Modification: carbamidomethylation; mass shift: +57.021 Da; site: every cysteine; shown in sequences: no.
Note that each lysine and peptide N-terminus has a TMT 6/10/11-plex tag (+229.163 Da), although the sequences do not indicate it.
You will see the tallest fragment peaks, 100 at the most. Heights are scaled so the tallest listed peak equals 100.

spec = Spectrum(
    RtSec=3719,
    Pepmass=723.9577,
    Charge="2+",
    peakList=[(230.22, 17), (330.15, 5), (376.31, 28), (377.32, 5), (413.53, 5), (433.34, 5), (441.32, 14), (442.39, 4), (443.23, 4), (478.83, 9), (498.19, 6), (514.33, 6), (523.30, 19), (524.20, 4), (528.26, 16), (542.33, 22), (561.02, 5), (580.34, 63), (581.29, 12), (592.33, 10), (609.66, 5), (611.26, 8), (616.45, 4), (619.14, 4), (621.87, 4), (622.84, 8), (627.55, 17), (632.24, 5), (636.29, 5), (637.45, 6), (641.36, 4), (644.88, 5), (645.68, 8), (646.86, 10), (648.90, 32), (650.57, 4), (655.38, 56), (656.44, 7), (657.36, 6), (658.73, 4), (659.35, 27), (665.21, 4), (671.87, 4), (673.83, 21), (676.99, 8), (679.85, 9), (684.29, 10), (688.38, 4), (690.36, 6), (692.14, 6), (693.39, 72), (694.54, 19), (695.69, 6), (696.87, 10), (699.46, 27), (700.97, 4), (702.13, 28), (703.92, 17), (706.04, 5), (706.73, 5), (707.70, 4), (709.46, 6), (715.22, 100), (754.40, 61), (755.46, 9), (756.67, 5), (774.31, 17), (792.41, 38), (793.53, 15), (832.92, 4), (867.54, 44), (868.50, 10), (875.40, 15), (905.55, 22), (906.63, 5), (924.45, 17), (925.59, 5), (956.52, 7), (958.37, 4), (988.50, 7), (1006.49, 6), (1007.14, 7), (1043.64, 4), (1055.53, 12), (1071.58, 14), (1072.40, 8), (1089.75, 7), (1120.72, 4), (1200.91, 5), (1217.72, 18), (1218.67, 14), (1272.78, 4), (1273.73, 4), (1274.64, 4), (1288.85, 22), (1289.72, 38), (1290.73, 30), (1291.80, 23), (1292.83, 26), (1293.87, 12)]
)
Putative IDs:
  PNTLVLGFK [confident, 99%]
PTMs: only the fixed ones; Calculated mass: 1445.9012 Da; Cleavages seen: 8 of 8; Precursor neutral mass: 1445.901 Da
Explained peaks:
376.31 y1
377.32 y1 iso1
441.32 b2
442.39 b2 iso1
514.33 a3
523.30 y2
542.33 b3
580.34 y3
581.29 y3 iso1
655.38 b4
656.44 b4 iso1
693.39 y4
694.54 y4 iso1
715.22 precursor-H2O^2
754.40 b5
755.46 b5 iso1
792.41 y5
793.53 y5 iso1
867.54 b6
868.50 b6 iso1
905.55 y6
924.45 b7
925.59 b7 iso1
988.50 y7-H2O
1043.64 a8
1071.58 b8
1072.40 b8 iso1
1120.72 y8

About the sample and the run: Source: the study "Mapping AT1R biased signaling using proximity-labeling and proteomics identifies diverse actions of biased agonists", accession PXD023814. The sample is from Homo sapiens. Recorded for this sample: material: cells (streptavidin-enriched proximity-labeled proteins); genotype: doxycycline-inducible AT1R-APEX overexpression; extract: biotin-streptavidin enrichment; method: TMT multiplexed labeling, Orbitrap. The protein sample was treated with trypsin for digestion. These are CID spectra. Fragments were measured at unit resolution, so match them within 0.5 m/z.